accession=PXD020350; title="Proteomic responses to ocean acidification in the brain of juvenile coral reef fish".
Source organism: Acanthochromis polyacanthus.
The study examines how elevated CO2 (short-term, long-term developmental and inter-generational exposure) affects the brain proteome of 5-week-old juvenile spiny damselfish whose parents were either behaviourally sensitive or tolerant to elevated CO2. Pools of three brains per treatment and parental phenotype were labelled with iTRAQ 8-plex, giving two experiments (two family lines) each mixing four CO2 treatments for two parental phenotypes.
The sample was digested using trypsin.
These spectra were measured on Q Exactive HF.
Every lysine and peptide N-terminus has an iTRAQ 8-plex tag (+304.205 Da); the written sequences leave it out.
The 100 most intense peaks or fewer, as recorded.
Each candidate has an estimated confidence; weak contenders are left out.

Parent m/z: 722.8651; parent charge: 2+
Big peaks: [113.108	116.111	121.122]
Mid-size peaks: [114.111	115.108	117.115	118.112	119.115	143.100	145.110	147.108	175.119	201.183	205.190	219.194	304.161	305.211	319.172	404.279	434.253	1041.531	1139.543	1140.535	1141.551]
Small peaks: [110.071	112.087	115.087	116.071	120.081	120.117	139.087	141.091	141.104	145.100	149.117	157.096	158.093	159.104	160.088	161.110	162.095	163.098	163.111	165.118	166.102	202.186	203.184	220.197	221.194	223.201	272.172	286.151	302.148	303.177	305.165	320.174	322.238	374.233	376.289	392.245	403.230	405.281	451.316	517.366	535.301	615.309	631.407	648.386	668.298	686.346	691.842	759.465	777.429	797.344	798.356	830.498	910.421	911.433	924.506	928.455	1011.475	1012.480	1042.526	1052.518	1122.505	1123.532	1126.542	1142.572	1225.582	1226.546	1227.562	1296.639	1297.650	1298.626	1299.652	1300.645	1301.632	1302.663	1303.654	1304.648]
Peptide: ETIEFSDGSR
Estimated confidence: near certain, 99%
Modified residues: only the fixed ones
Error: +0.6 ppm
Intensity explained: 54%
Backbone bonds with an ion: 7 of 9
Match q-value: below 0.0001
From protein: Microtubule-associated protein 1Aa (A0A3Q1ES06)
Organism: Acanthochromis polyacanthus
Ions assigned:
- 112.09: imm(R-NH3)
- 113.11: reporter ion
- 114.11: reporter ion
- 115.11: reporter ion
- 116.11: reporter ion
- 117.12: reporter ion
- 118.11: reporter ion
- 119.12: reporter ion
- 120.12: reporter ion
- 121.12: reporter ion
- 158.09: y1-NH3
- 175.12: y1
- 302.15: y3-NH3
- 305.21: cleaved tag
- 319.17: y3
- 320.17: y3 iso1
- 434.25: b1
- 535.30: b2
- 648.39: b3
- 668.30: y6
- 777.43: b4
- 797.34: y7
- 910.42: y8
- 911.43: y8 iso1
- 924.51: b5
- 1011.48: y9
- 1012.48: y9 iso1
- 1126.54: b7